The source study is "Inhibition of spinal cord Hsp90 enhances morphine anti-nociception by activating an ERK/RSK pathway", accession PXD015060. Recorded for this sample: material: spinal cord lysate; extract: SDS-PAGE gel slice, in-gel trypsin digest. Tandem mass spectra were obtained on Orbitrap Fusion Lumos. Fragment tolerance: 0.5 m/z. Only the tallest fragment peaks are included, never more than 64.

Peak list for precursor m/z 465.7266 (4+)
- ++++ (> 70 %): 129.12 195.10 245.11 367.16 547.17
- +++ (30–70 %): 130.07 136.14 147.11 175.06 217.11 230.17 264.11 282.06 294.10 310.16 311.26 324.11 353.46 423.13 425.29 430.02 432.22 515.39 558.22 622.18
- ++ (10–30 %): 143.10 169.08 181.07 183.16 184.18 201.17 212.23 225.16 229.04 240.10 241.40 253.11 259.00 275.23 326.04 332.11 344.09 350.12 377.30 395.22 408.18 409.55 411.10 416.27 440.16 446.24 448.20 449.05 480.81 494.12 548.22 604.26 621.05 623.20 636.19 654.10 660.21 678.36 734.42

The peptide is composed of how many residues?
17 amino acid residues.

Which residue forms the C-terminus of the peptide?
K, lysine.

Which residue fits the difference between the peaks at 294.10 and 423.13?
The step is 129.03; glutamate (E) has residue mass 129.04 and matches it.

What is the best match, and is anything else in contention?
1. GHSLSDGLDEVQKAEM(+15.99)K (secure, 99%)

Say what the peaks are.
147.11 [y1]; 195.10 [b2]; 212.23 [y3^2]; 264.11 [b3-H2O]; 282.06 [b3]; 294.10 [y2]; 395.22 [b4]; 423.13 [y3]; 425.29 [y7^2]; 494.12 [y4]; 547.17 [y9^2]; 604.26 [y5-H2O or y10^2]; 622.18 [y5]; 623.20 [y5 M+1]; 636.19 [b7-H2O]

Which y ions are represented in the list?
y1, y2, y3, y4, y5, y7 and y9.

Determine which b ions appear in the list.
b2, b3 and b4.

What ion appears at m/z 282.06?
The ion b3 accounts for m/z 282.06: the first 3 residues (GHS), charge 1+.